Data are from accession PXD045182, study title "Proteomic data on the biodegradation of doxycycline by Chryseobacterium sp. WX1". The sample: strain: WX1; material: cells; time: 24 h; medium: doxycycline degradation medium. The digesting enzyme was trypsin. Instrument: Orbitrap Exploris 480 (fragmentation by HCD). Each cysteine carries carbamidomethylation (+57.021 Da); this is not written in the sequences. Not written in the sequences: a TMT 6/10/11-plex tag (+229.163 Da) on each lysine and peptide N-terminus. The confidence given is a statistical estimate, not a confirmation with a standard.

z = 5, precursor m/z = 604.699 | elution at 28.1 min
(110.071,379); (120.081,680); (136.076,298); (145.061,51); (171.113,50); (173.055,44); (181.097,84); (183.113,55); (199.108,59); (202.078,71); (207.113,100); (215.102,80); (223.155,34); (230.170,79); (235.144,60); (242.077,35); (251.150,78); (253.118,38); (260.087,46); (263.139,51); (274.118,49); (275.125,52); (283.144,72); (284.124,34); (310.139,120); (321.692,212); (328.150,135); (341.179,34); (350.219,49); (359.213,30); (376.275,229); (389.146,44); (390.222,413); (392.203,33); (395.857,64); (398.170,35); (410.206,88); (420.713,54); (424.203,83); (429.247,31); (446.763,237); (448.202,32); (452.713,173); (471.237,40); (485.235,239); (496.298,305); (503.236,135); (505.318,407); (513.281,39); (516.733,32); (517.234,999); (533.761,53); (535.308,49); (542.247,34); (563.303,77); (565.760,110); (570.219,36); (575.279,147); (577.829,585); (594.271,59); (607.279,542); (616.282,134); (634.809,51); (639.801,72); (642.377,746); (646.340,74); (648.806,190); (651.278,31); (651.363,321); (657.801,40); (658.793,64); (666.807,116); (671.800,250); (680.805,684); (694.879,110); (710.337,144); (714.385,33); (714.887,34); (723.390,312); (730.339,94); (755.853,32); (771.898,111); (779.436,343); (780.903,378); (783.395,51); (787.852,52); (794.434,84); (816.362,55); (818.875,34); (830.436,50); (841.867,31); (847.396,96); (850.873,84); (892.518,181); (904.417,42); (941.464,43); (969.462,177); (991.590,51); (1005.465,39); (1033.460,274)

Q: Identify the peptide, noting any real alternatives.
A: EGFM(ox)HGEPTEVDGSFYVLHHEK - 0.90; alternatively EGFM(ox)HGEPTEVDGAYYVLHHEK - 0.10

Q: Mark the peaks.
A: 110.071 [imm H] | 120.081 [imm F] | 136.076 [imm Y] | 145.061 [GS internal] | 171.113 [PT-CO internal] | 173.055 [DG internal] | 181.097 [PT-H2O internal] | 199.108 [PT internal] | 215.102 [VD internal] | 223.155 [LH-CO internal] | 230.170 [whole tag] | 235.144 [YV-CO internal] | 242.077 [DGS-H2O internal] | 251.150 [LH internal] | 260.087 [DGS internal] | 263.139 [YV internal] | 275.125 [HH internal] | 284.124 [GEP internal] | 310.139 [EPT-H2O internal] | 321.692 [y3(2+)] | 328.150 [EPT internal] | 350.219 [VLH internal] | 359.213 [b1] | 376.275 [y1] | 390.222 [y4(2+)] | 398.170 [SFY internal] | 410.206 [FYV internal] | 424.203 [b5(2+)] | 446.763 [y5(2+)] | 452.713 [b6(2+)] | 496.298 [y6(2+)] | 505.318 [y2] | 513.281 [YVLH internal] | 517.234 [b7(2+)] | 535.308 [a3] | 542.247 [PTEVD internal] | 563.303 [b3] | 565.760 [b8(2+)] | 577.829 [y7(2+)] | 607.279 [b9-H2O(2+)] | 616.282 [b9(2+)] | 642.377 [y3] | 646.340 [b4-CH4SO] | 651.363 [y8(2+)] | 671.800 [b10-H2O(2+)] | 680.805 [b10(2+)] | 694.879 [y9(2+)] | 710.337 [b4] | 714.385 [y10-H2O(2+)] | 714.887 [y10-H2O(2+) M+1] | 723.390 [y10(2+)] | 730.339 [b11(2+)] | 771.898 [y11-H2O(2+)] | 779.436 [y4] | 780.903 [y11(2+)] | 783.395 [b5-CH4SO] | 787.852 [b12(2+)] | 816.362 [b13(2+)] | 830.436 [y12(2+)] | 847.396 [b5] | 850.873 [b14-H2O(2+)] | 892.518 [y5] | 904.417 [b6] | 969.462 [b7-CH4SO] | 991.590 [y6] | 1005.465 [a7] | 1033.460 [b7]